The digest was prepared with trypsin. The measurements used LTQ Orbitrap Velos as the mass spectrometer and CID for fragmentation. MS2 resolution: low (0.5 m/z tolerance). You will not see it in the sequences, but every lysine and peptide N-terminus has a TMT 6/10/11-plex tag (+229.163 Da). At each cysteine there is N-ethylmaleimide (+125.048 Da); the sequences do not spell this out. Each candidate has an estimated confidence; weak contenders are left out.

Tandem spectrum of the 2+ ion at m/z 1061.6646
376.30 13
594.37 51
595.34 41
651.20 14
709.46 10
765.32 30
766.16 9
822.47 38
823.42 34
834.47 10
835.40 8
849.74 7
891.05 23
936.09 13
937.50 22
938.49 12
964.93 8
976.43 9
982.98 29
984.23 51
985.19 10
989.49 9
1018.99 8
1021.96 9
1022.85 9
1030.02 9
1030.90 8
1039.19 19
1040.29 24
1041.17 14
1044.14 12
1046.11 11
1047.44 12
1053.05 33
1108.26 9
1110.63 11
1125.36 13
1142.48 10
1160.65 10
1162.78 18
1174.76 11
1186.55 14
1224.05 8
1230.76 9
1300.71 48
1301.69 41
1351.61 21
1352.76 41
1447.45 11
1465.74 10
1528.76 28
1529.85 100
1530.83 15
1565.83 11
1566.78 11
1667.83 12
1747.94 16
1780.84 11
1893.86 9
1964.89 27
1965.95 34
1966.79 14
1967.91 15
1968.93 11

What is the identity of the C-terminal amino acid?
Lysine (K).

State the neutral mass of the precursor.
Result 2121.315 Da; calc: (m/z − 1.00728) × 2.

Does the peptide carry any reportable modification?
No, there is none to report.

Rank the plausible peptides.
{"LLTTIGKDLDFAK": "confident"}

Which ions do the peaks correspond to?
376.30 [y1]; 594.37 [y3]; 709.46 [y4]; 765.32 [b10 2+]; 822.47 [y5]; 937.50 [y6]; 938.49 [y6 M+1]; 1053.05 [p-H2O 2+]; 1300.71 [b8]; 1301.69 [b8 M+1]; 1351.61 [y8]; 1528.76 [b10]; 1565.83 [y10]; 1566.78 [y10 M+1]